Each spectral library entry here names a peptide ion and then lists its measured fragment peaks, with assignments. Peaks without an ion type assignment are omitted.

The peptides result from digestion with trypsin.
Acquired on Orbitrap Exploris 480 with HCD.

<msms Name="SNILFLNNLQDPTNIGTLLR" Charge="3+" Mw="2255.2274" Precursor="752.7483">
<mz>120.08 175.12 185.05 200.14 202.08 228.13 229.09 233.16 242.15 244.09 261.16 287.17 288.20 313.15 315.17 342.18 401.29 428.25 488.28 492.80 547.32 557.31 558.29 559.35 575.32 671.38 672.44 688.41 786.48 887.53 966.57 984.58 1099.61 1210.63 1227.66 1340.74</mz>
<intensity>0.11 0.16 0.08 0.12 1.00 0.10 0.15 0.08 0.04 0.07 0.08 0.09 0.06 0.08 0.71 0.16 0.07 0.14 0.05 0.13 0.06 0.06 0.08 0.60 0.14 0.05 0.19 0.05 0.27 0.15 0.12 0.89 0.35 0.07 0.22 0.05</intensity>
<ion>"immonium F" "y1" "b2-NH3" "internal NI-CO" "b2" "internal NI" "internal NN" "internal LF-CO" "internal LQ" "internal QD" "internal LF" "a3" "y2" "internal PTN" "b3" "internal LNN" "y3" "b4" "internal NILF" "y9++" "a5" "b5-H2O" "b5-NH3" "y5" "b5" "b6-NH3" "y6" "b6" "y7" "y8" "y9-H2O" "y9" "y10" "y11-NH3" "y11" "y12"</ion>
</msms>
P(correct): 99%